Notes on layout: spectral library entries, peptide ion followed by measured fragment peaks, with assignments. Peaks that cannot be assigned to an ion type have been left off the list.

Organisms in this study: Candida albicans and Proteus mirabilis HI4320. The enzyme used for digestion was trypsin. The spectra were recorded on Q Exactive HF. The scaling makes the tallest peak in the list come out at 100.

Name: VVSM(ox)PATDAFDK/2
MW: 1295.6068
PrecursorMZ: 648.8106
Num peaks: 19
120.081 21 imm(F)
129.102 100 y1-H2O
130.086 40 y1-NH3
147.112 46 y1
171.149 40 a2
199.143 18 b2
262.139 8 y2
268.165 16 b3-H2O
270.143 9 internal PAT
286.176 7 b3
385.171 11 internal PATD
409.208 7 y3
456.208 8 internal PATDA
480.244 21 y4
595.273 9 y5
696.314 15 y6
767.359 7 y7
864.407 50 y8
1034.473 7 y10-CH4SO
Assignment confidence: 0.99

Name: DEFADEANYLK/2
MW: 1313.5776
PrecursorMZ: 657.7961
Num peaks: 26
120.081 100 imm(F)
129.102 15 y1-H2O
130.087 11 y1-NH3
136.075 17 imm(Y)
147.112 14 y1
173.092 4 internal EA-CO
186.088 5 internal AN
187.072 4 internal AD
191.118 10 internal FA-CO
201.086 4 internal EA
217.082 55 a2
219.112 5 internal FA
245.077 51 b2
260.197 9 y2
315.129 3 internal EAN
316.113 5 internal ADE
349.150 4 internal ANY
387.153 4 internal ADEA
423.261 8 y3
430.153 4 internal DEAN
537.307 4 y4
608.341 6 y5
737.381 6 y6
852.406 13 y7
923.440 10 y8
1070.513 5 y9
Assignment confidence: 0.99

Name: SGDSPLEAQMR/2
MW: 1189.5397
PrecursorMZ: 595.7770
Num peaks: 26
145.061 35 b2
157.097 17 internal SP-CO
158.092 14 y1-NH3
167.081 39 internal SP-H2O
175.071 7 internal DS-CO
175.119 46 y1
183.149 37 internal PL-CO
185.092 11 internal SP
201.087 7 internal EA
203.067 19 internal DS
211.144 18 internal PL
242.077 9 b3-H2O
260.087 52 b3
282.110 8 internal DSP-H2O
289.132 8 y2-NH3
300.119 7 internal DSP
306.159 10 y2
340.186 10 internal PLE
347.119 12 b4
434.219 13 y3
505.255 64 y4
616.287 7 y5-H2O
634.297 71 y5
747.383 55 y6
844.436 100 y7
931.469 17 y8
Assignment confidence: 0.99

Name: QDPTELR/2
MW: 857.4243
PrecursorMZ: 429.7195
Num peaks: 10
158.093 34 y1-NH3
175.119 100 y1
216.097 8 a2
226.083 24 b2-H2O
227.065 11 b2-NH3
271.176 8 y2-NH3
288.204 59 y2
417.247 19 y3
518.293 59 y4
615.347 78 y5
Assignment confidence: 0.99

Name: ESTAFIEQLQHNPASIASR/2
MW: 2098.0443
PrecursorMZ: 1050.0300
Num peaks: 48
120.081 19 imm(F)
173.092 7 internal TA
175.119 18 y1
199.071 7 b2-H2O
217.081 4 b2
219.113 8 internal AF
233.165 9 internal FI-CO
240.098 4 internal EQ-H2O
243.134 5 internal IE
252.108 7 internal HN
258.109 6 internal EQ
261.160 8 internal FI
262.150 10 y2
300.119 34 b3-H2O
318.129 14 b3
320.161 9 internal TAF
333.187 27 y3
371.152 45 b4-H2O
389.167 21 b4
407.192 5 internal STAF
433.244 4 internal TAFI
446.271 12 y4
508.238 13 a5
518.222 26 b5-H2O
533.303 16 y5
536.235 18 b5
631.303 13 b6-H2O
649.323 8 b6
683.383 5 y7-H2O
684.372 6 y7-NH3
701.392 100 y7
760.355 5 b7-H2O
798.407 6 y8-NH3
815.437 55 y8
935.471 6 y9-NH3
952.494 59 y9
1063.535 12 y10-NH3
1080.553 35 y10
1193.632 26 y11
1304.663 8 y12-NH3
1321.693 18 y12
1398.655 5 b12
1399.658 5 b12 isotope
1432.719 6 y13-H2O
1433.712 7 y13-NH3
1450.732 35 y13
1563.829 19 y14
1710.891 8 y15
Assignment confidence: 0.99

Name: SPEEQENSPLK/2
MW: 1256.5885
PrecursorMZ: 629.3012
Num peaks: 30
129.102 52 y1-H2O
130.086 37 y1-NH3
147.113 49 y1
157.097 100 a2
167.081 14 b2-H2O
183.149 22 internal PL-CO
185.092 66 b2
199.107 35 internal PE-CO
211.143 14 internal PL
227.103 34 internal PE
240.098 18 internal EQ-H2O
258.108 10 internal EQ
260.198 24 y2
296.124 12 b3-H2O
314.136 24 b3
339.240 8 y3-H2O
356.145 21 internal PEE
357.249 79 y3
426.265 6 y4-H2O
443.175 8 b4
444.282 32 y4
558.323 18 y5
669.356 7 y6-H2O
687.362 20 y6
798.396 20 y7-NH3
815.423 16 y7
927.450 7 y8-NH3
944.465 27 y8
1055.489 7 y9-H2O
1073.507 28 y9
Assignment confidence: 0.99